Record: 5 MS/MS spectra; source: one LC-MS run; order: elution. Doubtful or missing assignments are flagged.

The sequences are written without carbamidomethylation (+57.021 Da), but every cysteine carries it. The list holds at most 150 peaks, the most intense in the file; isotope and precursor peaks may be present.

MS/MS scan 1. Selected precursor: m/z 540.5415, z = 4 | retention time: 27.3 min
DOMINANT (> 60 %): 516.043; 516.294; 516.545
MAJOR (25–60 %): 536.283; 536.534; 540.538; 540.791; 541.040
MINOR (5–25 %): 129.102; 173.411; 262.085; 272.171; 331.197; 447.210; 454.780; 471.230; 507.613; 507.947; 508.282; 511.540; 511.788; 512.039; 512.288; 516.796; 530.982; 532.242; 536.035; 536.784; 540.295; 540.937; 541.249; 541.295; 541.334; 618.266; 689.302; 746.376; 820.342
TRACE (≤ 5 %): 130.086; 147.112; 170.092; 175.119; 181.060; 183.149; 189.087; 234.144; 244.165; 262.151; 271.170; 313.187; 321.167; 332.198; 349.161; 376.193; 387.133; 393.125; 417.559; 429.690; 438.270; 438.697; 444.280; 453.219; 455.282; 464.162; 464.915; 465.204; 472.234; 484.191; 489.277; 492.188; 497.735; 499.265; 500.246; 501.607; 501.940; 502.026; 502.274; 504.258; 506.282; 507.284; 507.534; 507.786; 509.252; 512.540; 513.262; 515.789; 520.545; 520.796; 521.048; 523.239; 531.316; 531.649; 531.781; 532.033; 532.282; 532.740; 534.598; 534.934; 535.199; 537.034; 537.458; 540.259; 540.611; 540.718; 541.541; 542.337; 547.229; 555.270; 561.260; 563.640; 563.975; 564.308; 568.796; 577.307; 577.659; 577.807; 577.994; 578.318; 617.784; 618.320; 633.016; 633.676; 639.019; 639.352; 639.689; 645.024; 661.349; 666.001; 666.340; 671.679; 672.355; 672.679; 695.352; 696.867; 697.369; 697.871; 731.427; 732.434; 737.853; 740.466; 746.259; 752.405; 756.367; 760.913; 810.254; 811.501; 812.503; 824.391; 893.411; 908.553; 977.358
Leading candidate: QRADS(ph)RESLKPAAKPLPSK, toss-up; QRADSRES(ph)LKPAAKPLPSK, toss-up
The peaks do not settle the modification site.
What each peak is, taking the likeliest candidate:
129.10  y1-H2O
130.09  y1-NH3
147.11  y1
170.09  b3-NH3²⁺
234.14  y2
271.17  y5²⁺
313.19  y3-H2O
331.20  y3
332.20  y3 isotope
444.28  y4
453.22  b4-H2O
454.78  y9²⁺
455.28  y9²⁺ isotope
471.23  b4
472.23  b4 isotope
513.26  b9-H3PO4²⁺
516.04  precursor-H3PO4⁴⁺
516.29  precursor-H3PO4⁴⁺ isotope
516.55  precursor-H3PO4⁴⁺ 2nd isotope
516.80  precursor-H3PO4⁴⁺ 3rd isotope
536.04  precursor-H2O⁴⁺
536.28  precursor-NH3⁴⁺
536.53  precursor-NH3⁴⁺ isotope
536.78  precursor-NH3⁴⁺ 2nd isotope
537.03  precursor-NH3⁴⁺ 3rd isotope
540.54  precursor⁴⁺
540.79  precursor⁴⁺ isotope
541.04  precursor⁴⁺ 2nd isotope
541.30  precursor⁴⁺ 3rd isotope
563.64  y15³⁺
563.98  y15³⁺ isotope
564.31  y15³⁺ 2nd isotope
577.31  b10-H3PO4²⁺
577.81  b10-H3PO4²⁺ isotope
617.78  b10-NH3²⁺
661.35  b12-H3PO4²⁺
671.68  b18³⁺
696.87  b13-H3PO4²⁺
697.37  b13-H3PO4²⁺ isotope
697.87  b13-H3PO4²⁺ 2nd isotope
740.47  y7
760.91  b14-H3PO4²⁺
811.50  y8
812.50  y8 isotope
908.55  y9

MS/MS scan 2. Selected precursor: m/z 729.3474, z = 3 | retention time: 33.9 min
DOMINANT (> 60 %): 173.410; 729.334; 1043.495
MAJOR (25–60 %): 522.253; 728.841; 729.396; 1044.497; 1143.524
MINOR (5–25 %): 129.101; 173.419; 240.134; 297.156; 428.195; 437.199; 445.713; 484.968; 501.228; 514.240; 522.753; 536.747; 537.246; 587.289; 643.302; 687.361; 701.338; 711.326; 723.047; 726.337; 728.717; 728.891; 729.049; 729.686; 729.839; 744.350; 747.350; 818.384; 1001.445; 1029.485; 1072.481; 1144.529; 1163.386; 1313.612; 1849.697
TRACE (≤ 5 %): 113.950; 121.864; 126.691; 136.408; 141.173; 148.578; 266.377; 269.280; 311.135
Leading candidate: KGEGD(me)AATEQAAPQAPASSEEK, long shot; K(me)GEGDAATEQAAPQAPASSEEK, long shot; KGE(me)GDAATEQAAPQAPASSEEK, long shot
The peaks do not settle the modification site.
What each peak is, taking the likeliest candidate:
129.10  y1-H2O
240.13  int AAP
297.16  b3-H2O
428.20  b9-H2O²⁺
437.20  b9²⁺
501.23  b5
522.25  y10²⁺
522.75  y10²⁺ isotope
536.75  b11²⁺
537.25  b11²⁺ isotope
643.30  b7
711.33  b15-H2O²⁺
726.34  b8-H2O
744.35  b8
747.35  y7
818.38  y8
1001.45  b10
1043.50  y10
1044.50  a11
1072.48  b11
1143.52  b12
1144.53  b12 isotope

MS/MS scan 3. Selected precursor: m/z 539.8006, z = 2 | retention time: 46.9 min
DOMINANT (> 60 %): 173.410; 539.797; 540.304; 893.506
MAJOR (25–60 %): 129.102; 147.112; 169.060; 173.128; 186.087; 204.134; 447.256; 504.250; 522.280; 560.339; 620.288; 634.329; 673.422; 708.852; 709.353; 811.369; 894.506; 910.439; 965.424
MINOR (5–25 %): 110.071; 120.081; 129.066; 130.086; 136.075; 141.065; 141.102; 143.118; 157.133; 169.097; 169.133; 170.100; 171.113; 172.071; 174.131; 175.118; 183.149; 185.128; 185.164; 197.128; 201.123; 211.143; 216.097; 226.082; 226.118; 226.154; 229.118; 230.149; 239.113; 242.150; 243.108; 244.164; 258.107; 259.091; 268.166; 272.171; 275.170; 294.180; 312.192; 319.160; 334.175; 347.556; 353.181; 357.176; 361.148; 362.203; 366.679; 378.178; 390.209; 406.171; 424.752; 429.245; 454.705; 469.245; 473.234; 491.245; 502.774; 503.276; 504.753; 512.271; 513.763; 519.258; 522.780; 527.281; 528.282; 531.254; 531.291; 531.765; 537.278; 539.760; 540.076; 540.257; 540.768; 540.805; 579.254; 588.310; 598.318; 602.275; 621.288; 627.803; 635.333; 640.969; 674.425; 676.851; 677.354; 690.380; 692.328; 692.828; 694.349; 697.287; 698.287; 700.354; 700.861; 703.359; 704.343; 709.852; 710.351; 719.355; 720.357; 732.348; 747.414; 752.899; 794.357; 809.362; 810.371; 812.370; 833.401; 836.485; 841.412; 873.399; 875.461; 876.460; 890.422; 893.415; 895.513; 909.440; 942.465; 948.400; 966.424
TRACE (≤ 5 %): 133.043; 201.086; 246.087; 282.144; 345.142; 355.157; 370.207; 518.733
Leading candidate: GQGYLIKDGK, near certain
What each peak is:
129.10  y1-H2O
130.09  y1-NH3
136.08  immonium Y
147.11  y1
169.06  b2-NH3
186.09  b2
204.13  y2
226.08  b3-NH3
243.11  b3
319.16  y3
334.18  int GYL
378.18  a4
406.17  b4
429.25  y4-H2O
447.26  y4
502.77  y9-NH3²⁺
503.28  y9-NH3²⁺ isotope
519.26  b5
539.80  precursor²⁺
540.30  precursor²⁺ isotope
540.81  precursor²⁺ 2nd isotope
560.34  y5
673.42  y6
674.43  y6 isotope
836.49  y7
875.46  b8
876.46  b8 isotope
893.51  y8
894.51  y8 isotope
895.51  y8 2nd isotope

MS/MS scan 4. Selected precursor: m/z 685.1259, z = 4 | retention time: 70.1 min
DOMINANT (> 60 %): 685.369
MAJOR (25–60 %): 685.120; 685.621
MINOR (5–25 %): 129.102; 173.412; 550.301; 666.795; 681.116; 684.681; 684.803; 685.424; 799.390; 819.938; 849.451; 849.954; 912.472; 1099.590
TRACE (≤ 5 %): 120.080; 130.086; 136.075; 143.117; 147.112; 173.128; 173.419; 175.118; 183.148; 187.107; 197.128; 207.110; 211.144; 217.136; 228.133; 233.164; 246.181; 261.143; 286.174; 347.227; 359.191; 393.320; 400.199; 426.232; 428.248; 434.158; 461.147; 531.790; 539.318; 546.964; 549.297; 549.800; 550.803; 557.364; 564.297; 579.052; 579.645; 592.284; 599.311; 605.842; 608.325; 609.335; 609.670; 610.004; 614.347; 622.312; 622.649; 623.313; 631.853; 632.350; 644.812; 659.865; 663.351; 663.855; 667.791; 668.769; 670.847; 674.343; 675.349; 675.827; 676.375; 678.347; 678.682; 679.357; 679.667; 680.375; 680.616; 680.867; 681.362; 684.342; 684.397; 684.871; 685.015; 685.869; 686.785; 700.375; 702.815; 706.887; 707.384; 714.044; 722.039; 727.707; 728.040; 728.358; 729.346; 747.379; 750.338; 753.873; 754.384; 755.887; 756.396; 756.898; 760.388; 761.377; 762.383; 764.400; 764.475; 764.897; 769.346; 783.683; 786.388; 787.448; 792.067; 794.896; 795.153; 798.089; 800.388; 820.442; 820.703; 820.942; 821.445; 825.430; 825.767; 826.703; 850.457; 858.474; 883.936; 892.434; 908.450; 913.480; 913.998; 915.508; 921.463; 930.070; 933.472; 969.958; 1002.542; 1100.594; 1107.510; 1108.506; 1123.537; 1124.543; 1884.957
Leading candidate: RIEAEEAIKGLN(deam)GQKPSGATEPITVK, near certain
What each peak is:
129.10  y1-H2O
130.09  y1-NH3
147.11  y1
183.15  int PI-CO
211.14  int PI
246.18  y2
347.23  y3
400.20  b7²⁺
546.96  b15³⁺
549.30  b10²⁺
550.30  y11²⁺
550.80  y11²⁺ isotope
557.36  y5
599.31  b5
605.84  b11²⁺
608.33  b17³⁺
609.34  y18³⁺
609.67  y18³⁺ isotope
610.00  y18³⁺ 2nd isotope
614.35  y12²⁺
663.35  b12²⁺
663.86  b12²⁺ isotope
680.62  precursor-H2O⁴⁺
680.87  precursor-NH3⁴⁺
681.12  precursor-NH3⁴⁺ isotope
681.36  precursor-NH3⁴⁺ 2nd isotope
685.12  precursor⁴⁺
685.37  precursor⁴⁺ isotope
685.62  precursor⁴⁺ 2nd isotope
685.87  precursor⁴⁺ 3rd isotope
706.89  y14²⁺
707.38  y14²⁺ isotope
727.71  b21³⁺
728.04  b21³⁺ isotope
728.36  b6
747.38  b14-NH3²⁺
755.89  b14²⁺
756.40  b14²⁺ isotope
756.90  b14²⁺ 2nd isotope
764.40  y15²⁺
764.90  y15²⁺ isotope
787.45  y7
799.39  b7
800.39  b7 isotope
819.94  b15²⁺
820.44  b15²⁺ isotope
820.94  b15²⁺ 2nd isotope
821.45  b15²⁺ 3rd isotope
849.45  y17²⁺
849.95  y17²⁺ isotope
850.46  y17²⁺ 2nd isotope
912.47  b8
913.48  b8 isotope
915.51  y9
1002.54  y10
1099.59  y11
1100.59  y11 isotope

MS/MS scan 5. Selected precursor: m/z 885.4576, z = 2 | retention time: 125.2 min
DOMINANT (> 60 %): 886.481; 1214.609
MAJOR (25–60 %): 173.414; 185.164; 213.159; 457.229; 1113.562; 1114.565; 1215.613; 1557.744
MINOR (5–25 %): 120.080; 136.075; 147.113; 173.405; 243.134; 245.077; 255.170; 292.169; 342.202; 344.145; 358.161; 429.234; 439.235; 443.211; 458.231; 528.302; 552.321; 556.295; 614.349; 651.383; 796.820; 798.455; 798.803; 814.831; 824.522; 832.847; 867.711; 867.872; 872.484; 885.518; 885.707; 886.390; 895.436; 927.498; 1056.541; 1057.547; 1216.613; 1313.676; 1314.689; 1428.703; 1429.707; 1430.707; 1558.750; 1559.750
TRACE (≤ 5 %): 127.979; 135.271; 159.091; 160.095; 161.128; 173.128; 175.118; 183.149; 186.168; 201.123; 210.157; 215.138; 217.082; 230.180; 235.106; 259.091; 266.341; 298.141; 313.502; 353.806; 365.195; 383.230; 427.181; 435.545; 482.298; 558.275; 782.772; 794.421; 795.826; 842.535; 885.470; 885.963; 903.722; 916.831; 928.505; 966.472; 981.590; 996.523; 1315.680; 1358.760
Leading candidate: no peptide assigned

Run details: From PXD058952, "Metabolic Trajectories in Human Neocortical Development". The sample material stems from Homo sapiens. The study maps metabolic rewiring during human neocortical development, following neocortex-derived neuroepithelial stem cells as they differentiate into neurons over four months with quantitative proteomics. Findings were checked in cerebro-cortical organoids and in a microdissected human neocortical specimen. Digestion enzyme: trypsin. Data were collected with HCD fragmentation on Orbitrap Fusion.